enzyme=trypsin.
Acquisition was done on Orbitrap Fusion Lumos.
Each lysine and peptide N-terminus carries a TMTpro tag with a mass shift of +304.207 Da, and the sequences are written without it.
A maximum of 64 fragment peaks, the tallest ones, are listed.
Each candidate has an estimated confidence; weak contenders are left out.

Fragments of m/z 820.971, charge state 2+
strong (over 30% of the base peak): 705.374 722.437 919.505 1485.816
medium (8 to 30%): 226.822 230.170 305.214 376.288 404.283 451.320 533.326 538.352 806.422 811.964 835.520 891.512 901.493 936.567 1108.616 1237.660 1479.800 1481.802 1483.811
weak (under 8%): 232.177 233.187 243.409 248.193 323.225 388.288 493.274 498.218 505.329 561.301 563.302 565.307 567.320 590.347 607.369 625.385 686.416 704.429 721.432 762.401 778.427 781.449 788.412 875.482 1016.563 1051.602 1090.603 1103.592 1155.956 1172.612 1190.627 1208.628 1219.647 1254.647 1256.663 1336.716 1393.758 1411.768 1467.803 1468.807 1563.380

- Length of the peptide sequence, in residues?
  Length: 10 residues.

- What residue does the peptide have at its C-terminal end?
  K (lysine).

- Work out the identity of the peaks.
  451.320  y1 +K
538.352  y2 +S
625.385  y3 +S
722.437  y4 +P
835.520  y5 +L
936.567  y6 +T
1051.602  y7 +D
1108.616  y8 +G
1237.660  y9 +E
404.283  b1 +V
533.326  b2 +E
590.347  b3 +G
705.374  b4 +D
806.422  b5 +T
919.505  b6 +L
1016.563  b7 +P
1103.592  b8 +S
1190.627  b9 +S
607.369  y3-H2O
704.429  y4-H2O
1090.603  y8-H2O
1219.647  y9-H2O
788.412  b5-H2O
901.493  b6-H2O
1172.612  b9-H2O
376.288  a1
505.329  a2
778.427  a5
891.512  a6
811.964  prec-H2O^2
305.214  tag ion

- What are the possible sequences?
  VEGDTLPSSK (confident)

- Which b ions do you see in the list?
  b1, b2, b3, b4, b5, b6, b7, b8 and b9.

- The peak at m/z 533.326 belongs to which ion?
  The ion observed at m/z 533.326 is b2. It represents the first 2 residues (VE), charge 1+.

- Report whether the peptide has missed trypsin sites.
  None present.

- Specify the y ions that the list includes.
  y1, y2, y3, y4, y5, y6, y7, y8 and y9.